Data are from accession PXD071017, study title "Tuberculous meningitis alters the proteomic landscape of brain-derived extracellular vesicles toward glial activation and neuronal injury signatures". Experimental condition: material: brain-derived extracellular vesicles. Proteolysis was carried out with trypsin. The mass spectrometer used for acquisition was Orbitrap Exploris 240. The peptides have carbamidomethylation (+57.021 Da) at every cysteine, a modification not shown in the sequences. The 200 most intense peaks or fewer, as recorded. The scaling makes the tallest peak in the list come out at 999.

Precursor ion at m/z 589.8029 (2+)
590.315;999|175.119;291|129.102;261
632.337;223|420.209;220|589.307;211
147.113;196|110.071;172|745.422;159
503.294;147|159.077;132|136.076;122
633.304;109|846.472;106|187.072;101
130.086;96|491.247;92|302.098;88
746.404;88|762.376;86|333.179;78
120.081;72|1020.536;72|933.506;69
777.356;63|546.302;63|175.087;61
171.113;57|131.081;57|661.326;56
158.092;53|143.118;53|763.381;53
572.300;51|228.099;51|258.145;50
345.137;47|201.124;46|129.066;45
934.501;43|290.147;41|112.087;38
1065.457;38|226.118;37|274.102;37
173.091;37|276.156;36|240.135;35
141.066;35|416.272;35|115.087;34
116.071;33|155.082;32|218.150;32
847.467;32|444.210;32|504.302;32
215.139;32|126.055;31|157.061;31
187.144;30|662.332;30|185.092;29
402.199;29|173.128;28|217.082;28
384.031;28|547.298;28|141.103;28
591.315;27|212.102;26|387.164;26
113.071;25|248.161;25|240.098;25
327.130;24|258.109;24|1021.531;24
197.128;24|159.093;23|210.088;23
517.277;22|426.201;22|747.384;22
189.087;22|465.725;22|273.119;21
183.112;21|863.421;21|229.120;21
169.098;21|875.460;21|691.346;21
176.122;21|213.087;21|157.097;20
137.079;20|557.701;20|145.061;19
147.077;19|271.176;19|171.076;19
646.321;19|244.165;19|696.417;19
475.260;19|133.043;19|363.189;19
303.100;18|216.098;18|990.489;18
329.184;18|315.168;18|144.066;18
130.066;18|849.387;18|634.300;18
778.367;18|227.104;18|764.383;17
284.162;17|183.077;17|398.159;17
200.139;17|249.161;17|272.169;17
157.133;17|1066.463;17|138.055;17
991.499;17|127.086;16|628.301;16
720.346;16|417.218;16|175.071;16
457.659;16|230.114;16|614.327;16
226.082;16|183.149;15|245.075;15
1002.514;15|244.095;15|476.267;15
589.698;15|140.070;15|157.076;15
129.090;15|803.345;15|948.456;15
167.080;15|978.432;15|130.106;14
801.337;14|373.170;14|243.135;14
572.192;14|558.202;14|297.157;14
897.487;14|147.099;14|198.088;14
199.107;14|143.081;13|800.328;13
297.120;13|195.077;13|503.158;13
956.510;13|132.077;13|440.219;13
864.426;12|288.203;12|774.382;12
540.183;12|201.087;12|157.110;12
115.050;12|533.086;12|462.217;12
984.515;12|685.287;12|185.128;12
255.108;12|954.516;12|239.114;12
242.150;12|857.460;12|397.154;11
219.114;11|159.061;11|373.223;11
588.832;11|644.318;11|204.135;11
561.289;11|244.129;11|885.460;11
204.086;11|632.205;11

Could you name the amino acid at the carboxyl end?
That is arginine (R).

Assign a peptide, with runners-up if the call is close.
#1 ASSSTLESGALR 99%

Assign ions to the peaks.
175.119 (y1), 288.203 (y2), 503.294 (y5), 632.337 (y6), 745.422 (y7), 846.472 (y8), 933.506 (y9), 1020.536 (y10), 159.077 (b2), 157.110 (y1-H2O), 158.092 (y1-NH3), 271.176 (y2-NH3), 614.327 (y6-H2O), 1002.514 (y10-H2O), 141.066 (b2-H2O), 228.099 (b3-H2O), 131.081 (a2), 198.088 (int(SGA-H2O)), 216.098 (int(SGA)), 242.150 (int(GAL)), 274.102 (int(ESG)), 329.184 (int(SGAL)), 112.087 (imm. R-NH3), 176.122 (y1 isotope), 504.302 (y5 isotope), 934.501 (y9 isotope), 1021.531 (y10 isotope)
Apparently also in the isolation window: ISEEDELDTK, 2+, precursor 589.77. Ions: 147.113 (y1), 201.124 (b2), 248.161 (y2), 363.189 (y3), 720.346 (y6), 849.387 (y7), 978.432 (y8), 1065.457 (y9)